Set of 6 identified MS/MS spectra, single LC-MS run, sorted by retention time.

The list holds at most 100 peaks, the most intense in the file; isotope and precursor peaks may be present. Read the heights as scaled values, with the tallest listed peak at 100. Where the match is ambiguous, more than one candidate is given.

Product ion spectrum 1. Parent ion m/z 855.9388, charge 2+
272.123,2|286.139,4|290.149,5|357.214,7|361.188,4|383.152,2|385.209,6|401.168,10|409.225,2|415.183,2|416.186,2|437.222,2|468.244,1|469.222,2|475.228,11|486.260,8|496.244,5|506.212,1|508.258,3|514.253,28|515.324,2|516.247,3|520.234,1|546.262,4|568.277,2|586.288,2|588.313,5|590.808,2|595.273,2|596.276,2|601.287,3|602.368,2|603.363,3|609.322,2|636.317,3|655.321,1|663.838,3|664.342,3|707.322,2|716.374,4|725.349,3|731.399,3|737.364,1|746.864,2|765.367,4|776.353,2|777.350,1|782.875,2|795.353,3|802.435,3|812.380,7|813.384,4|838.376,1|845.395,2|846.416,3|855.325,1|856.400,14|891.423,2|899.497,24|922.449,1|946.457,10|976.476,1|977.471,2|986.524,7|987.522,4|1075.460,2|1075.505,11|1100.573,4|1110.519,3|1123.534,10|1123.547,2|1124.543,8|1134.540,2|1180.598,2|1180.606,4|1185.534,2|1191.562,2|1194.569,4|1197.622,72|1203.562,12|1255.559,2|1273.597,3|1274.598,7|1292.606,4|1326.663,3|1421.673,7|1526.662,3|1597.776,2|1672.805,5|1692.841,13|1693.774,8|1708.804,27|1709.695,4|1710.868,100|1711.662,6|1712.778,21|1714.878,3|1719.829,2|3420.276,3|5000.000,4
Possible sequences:
#1 IGDVEPNSPAESGGLLR | 99%
Error: +2.7 ppm
Precursor neutral mass: 1709.863 Da
Ions assigned: 1710.868 (precursor), 1197.622 (y12), 514.253 (b5), 899.497 (y9), 401.168 (internal-GDVE), 486.260 (a5), 986.524 (y10), 357.214 (a4), 812.380 (b8), 385.209 (b4), 496.244 (b5-H2O), 1100.573 (y11), 987.522 (y10 isotope), 813.384 (b8 isotope), 286.139 (b3), 1326.663 (y13), 725.349 (b7), 663.838 (y13++), 731.399 (y7), 795.353 (b8-NH3), 802.435 (y8), 664.342 (y13++ isotope), 272.123 (internal-GDV), 515.324 (y5), 602.368 (y6), 1180.598 (y12-NH3), 891.423 (b9-H2O), 590.808 (y12-NH3++), 1597.776 (y16), 655.321 (y13-NH3++)
Apparently also in the isolation window: FAAFAQETEQIGNER [z=2] - 290.149 (b3), 437.222 (b4), 475.228 (y4), 508.258 (b5), 588.313 (y5), 636.317 (b6), 946.457 (y8), 1075.505 (y9), 1203.562 (y10), 1274.598 (y11), 1421.673 (y12)

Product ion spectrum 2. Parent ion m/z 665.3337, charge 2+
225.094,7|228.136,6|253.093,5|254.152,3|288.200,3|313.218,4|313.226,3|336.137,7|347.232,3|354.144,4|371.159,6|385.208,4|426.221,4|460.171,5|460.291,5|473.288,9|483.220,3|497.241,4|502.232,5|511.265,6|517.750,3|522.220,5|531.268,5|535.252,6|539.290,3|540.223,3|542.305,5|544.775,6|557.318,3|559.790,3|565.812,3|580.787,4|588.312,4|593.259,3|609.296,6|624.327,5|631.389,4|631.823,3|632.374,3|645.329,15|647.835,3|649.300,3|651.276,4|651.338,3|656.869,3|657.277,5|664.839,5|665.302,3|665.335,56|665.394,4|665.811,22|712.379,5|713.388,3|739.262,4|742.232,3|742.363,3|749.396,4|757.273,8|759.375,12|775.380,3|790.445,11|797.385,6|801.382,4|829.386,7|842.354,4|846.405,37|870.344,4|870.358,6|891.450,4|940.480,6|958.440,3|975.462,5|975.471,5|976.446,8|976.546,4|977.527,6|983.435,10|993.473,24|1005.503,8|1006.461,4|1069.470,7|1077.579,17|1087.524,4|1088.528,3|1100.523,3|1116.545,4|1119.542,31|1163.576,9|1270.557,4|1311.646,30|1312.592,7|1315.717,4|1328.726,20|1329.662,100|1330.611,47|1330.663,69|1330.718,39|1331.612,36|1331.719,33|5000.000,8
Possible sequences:
#1 DHTWGC[Carbamidomethyl]IILSK | 90%
Error: -1.4 ppm
Precursor neutral mass: 1328.653 Da
Ions assigned: 1329.662 (precursor), 1330.663 (precursor isotope), 665.335 (precursor++), 1077.579 (y9), 790.445 (y7), 983.435 (b8), 757.273 (b6), 225.094 (a2), 336.137 (b3-H2O), 870.358 (b7), 253.093 (b2), 522.220 (b4-H2O), 976.546 (y8), 739.262 (b6-H2O), 354.144 (b3), 347.232 (y3), 540.223 (b4), 539.290 (y9++), 483.220 (b8-H2O++)

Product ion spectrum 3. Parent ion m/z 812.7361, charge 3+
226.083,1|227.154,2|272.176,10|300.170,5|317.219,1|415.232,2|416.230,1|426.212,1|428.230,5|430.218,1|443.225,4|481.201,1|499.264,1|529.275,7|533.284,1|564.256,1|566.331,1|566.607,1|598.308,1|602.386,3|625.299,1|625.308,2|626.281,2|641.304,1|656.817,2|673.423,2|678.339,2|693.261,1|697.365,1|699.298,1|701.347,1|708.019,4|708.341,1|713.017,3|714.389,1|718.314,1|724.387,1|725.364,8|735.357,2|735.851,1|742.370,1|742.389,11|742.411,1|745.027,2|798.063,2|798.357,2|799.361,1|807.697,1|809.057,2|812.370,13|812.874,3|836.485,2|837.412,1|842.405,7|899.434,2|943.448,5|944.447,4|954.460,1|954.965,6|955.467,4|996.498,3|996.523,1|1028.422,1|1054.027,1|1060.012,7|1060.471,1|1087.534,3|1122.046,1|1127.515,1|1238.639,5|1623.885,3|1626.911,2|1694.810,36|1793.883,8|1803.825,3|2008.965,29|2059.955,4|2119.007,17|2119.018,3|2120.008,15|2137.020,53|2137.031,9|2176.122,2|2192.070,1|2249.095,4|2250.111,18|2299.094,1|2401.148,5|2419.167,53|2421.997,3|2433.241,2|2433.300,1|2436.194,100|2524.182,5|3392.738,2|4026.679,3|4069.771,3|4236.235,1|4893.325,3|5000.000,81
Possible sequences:
#1 WLQTNVPQDDDKC[Carbamidomethyl]YASVVGIK | 99%
Error: +3.0 ppm
Precursor neutral mass: 2435.186 Da
Ions assigned: 2436.194 (precursor), 2137.020 (y19), 1694.810 (y15), 2008.965 (y18), 2250.111 (y20), 742.389 (b6), 272.176 (a2), 1793.883 (y16), 725.364 (b6-NH3), 1060.012 (y19-H2O++), 529.275 (b4), 300.170 (b2), 428.230 (b3), 443.225 (internal-QTNV), 2119.018 (y19-H2O), 602.386 (y6), 713.017 (y19+++), 625.308 (b5-H2O), 836.485 (y8), 735.357 (y13++), 673.423 (y7), 954.460 (y17++), 724.387 (b6-H2O), 699.298 (internal-PQDDDK), 996.523 (y9), 317.219 (y3), 714.389 (a6)

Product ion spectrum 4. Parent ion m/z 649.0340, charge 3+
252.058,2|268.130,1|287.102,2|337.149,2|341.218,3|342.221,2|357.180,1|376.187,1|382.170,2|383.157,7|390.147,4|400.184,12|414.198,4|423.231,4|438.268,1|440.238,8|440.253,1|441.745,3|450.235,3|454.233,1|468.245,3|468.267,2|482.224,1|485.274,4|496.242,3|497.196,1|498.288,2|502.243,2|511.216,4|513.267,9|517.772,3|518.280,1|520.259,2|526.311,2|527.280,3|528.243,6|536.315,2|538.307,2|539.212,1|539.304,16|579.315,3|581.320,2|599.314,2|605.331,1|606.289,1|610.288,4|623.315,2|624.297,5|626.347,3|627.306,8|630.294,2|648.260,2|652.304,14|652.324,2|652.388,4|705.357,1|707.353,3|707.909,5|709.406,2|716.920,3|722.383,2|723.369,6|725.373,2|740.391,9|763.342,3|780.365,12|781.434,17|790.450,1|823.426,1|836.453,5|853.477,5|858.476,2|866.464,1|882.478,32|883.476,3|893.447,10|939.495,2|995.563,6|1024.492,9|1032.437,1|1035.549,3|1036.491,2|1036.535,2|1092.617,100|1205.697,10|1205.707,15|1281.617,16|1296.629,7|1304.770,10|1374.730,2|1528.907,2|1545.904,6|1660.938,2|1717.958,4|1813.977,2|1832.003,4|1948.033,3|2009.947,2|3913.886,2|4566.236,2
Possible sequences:
#1 INGDIQVLPITEIVHQR | 99%
Error: +0.5 ppm
Precursor neutral mass: 1944.080 Da
Ions assigned: 1092.617 (y9), 882.478 (y7), 781.434 (y6), 539.304 (y4), 400.184 (b4), 1304.770 (y11), 1205.697 (y10), 513.267 (b5), 740.391 (b7), 440.238 (y3), 383.157 (b4-NH3), 995.563 (y8), 723.369 (b7-NH3), 1545.904 (y13), 853.477 (b8), 624.297 (b6-NH3), 836.453 (b8-NH3), 707.909 (y12-H2O++), 652.388 (y5), 414.198 (internal-GDIQ), 485.274 (a5), 1717.958 (y15), 1832.003 (y16), 883.476 (y7 isotope), 496.242 (b5-NH3), 441.745 (y7++), 716.920 (y12++), 341.218 (internal-IQV), 498.288 (y8++), 1813.977 (y16-H2O), 1660.938 (y14), 382.170 (b4-H2O), 623.315 (b6-H2O), 722.383 (b7-H2O), 357.180 (internal-DIQ), 438.268 (internal-QVLP), 268.130 (b3-NH3)

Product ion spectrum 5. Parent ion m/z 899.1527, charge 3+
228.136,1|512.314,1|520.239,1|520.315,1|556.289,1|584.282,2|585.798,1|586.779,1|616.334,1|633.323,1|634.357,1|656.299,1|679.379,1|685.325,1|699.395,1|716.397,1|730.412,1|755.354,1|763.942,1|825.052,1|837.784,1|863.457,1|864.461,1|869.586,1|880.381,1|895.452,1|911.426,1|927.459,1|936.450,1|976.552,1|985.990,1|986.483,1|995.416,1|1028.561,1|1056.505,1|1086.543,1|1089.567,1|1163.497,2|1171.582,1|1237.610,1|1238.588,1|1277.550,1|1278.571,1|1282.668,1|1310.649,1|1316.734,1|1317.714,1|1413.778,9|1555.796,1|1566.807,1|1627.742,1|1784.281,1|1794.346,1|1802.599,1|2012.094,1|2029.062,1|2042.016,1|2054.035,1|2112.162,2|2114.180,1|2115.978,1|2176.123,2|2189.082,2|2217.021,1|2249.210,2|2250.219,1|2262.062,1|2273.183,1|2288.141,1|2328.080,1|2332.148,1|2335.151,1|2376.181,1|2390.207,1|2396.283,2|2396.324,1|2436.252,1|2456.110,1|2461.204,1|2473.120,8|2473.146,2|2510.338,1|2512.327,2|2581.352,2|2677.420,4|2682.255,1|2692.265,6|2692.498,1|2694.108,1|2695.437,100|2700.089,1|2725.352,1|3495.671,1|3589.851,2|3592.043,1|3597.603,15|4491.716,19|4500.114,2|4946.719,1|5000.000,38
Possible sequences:
#1 LADFHTELELLPPKDIQTNPYIK | 90%
Error: +3.5 ppm
Precursor neutral mass: 2694.436 Da
Ions assigned: 2695.437 (precursor), 1413.778 (y12), 2176.123 (b19), 2249.210 (y19), 584.282 (b5), 2396.283 (y20), 2112.162 (y18), 1056.505 (b9), 1282.668 (b11), 2250.219 (y19 isotope), 1316.734 (y11), 520.315 (y4), 556.289 (a5), 685.325 (b6), 634.357 (y5), 2436.252 (b21), 863.457 (y7), 927.459 (b8), 2273.183 (b20), 976.552 (y8), 864.461 (y7 isotope), 763.942 (y13++)

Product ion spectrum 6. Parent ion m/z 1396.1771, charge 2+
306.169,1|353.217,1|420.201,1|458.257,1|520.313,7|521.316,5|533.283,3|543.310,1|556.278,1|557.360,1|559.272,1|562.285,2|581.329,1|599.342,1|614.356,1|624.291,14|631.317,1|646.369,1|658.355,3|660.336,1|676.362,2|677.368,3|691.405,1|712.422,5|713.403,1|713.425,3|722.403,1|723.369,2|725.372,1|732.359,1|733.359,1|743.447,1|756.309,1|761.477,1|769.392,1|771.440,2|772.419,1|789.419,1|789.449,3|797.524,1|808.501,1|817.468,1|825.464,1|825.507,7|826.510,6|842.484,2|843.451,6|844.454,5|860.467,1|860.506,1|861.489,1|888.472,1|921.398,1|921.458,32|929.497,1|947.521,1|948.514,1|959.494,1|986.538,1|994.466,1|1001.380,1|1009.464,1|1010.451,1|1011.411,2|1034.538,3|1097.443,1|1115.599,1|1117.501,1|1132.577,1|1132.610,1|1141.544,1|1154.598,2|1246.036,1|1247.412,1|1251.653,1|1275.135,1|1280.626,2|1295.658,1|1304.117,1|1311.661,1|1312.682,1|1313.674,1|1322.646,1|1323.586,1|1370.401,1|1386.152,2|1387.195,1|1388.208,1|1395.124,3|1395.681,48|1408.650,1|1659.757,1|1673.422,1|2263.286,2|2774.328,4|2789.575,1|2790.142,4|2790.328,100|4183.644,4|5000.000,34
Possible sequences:
#1 TTFVNLIASGQYSEDMIPTVGFNMR | 90%
Error: +1.4 ppm
Precursor neutral mass: 2790.340 Da
Ions assigned: 921.458 (y8), 624.291 (y5), 843.451 (b8-NH3), 844.454 (b8-NH3 isotope), 1034.538 (y9), 789.449 (b7), 658.355 (b6-H2O), 676.362 (b6), 771.440 (b7-H2O), 723.369 (y6), 842.484 (b8-H2O), 1280.626 (y11), 1132.610 (b11), 1295.658 (b12), 772.419 (b7-NH3), 1659.757 (y14), 420.201 (y3), 929.497 (b9-H2O), 947.521 (b9), 986.538 (b10-H2O)

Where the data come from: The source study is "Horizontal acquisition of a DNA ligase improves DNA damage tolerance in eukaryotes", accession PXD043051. The sample was obtained from Adineta vaga. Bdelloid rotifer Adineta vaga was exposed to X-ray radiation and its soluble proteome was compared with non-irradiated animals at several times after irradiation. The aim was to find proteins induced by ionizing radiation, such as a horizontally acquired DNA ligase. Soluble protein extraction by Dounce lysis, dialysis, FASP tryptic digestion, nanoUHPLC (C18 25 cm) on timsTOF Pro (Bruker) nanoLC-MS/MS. Experimental condition: material: whole animal soluble protein extract. The peptides come from proteins digested with trypsin. Instrument used: timsTOF Pro.